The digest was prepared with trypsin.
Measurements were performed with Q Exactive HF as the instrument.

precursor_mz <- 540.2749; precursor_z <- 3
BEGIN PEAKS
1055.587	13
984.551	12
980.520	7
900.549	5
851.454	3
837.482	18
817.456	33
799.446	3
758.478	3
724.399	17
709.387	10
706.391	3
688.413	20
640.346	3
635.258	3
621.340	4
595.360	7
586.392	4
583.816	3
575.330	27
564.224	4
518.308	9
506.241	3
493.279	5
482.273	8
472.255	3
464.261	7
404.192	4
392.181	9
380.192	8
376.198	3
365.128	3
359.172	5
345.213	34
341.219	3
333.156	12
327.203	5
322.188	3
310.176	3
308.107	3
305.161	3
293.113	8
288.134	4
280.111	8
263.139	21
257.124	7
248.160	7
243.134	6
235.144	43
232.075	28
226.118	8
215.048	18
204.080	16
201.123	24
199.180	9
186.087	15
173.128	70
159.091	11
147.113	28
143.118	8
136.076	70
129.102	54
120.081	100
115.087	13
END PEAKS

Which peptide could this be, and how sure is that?
AC[Carbamidomethyl]FGQAFLELHPTK
Assignment confidence: 99%
Alternative assignments: none

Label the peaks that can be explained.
{"y1": 147.11, "y2": 248.16, "y3": 345.21, "y4": 482.27, "y5": 595.36, "y6": 724.40, "y7": 837.48, "y8": 984.55, "y9": 1055.59, "b2": 232.08, "b5": 564.22, "b6": 635.26, "y1-18": 129.10, "y3-18": 327.20, "y4-18": 464.26, "y6-18": 706.39, "y10-17^2+": 583.82, "a2": 204.08, "int. GQA": 257.12, "int. FGQ": 333.16, "int. C[Carbamidomethyl]FG": 365.13, "int. ELH": 380.19, "int. FGQA": 404.19, "int. LELH": 493.28, "imm(F)": 120.08}